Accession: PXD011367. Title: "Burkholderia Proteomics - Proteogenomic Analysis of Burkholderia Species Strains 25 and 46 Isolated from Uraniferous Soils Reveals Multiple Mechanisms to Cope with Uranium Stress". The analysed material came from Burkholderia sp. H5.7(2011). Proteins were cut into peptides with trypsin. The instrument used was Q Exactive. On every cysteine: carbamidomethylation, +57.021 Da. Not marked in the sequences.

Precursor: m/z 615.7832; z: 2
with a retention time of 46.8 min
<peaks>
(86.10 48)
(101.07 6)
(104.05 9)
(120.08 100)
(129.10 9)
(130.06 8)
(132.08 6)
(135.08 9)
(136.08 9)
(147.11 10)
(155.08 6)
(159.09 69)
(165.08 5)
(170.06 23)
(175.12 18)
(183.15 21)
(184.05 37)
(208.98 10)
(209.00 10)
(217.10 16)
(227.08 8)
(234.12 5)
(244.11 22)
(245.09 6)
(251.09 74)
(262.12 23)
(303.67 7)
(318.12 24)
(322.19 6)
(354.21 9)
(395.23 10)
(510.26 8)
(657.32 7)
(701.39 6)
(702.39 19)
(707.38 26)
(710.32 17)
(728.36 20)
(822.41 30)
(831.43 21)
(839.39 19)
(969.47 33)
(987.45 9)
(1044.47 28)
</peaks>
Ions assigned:
147.11: y_1
395.23: y_3
510.26: y_4
657.32: y_5
728.36: y_6
987.45: y_8
1044.47: y_9
244.11: b_2
129.10: y_1-18
839.39: y_7-17
101.07: imm Q
104.05: imm M
120.08: imm F
159.09: imm W
Peptide candidates:
* WGMQAFDTFK, probability 99%
Modified residues: none | Molecular formula: C58H79N13O15S | Theoretical neutral mass: 1229.5539 Da | Error: -1.7 ppm | Share of listed intensity explained: 38% | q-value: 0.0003 | Measured neutral mass: 1229.552 Da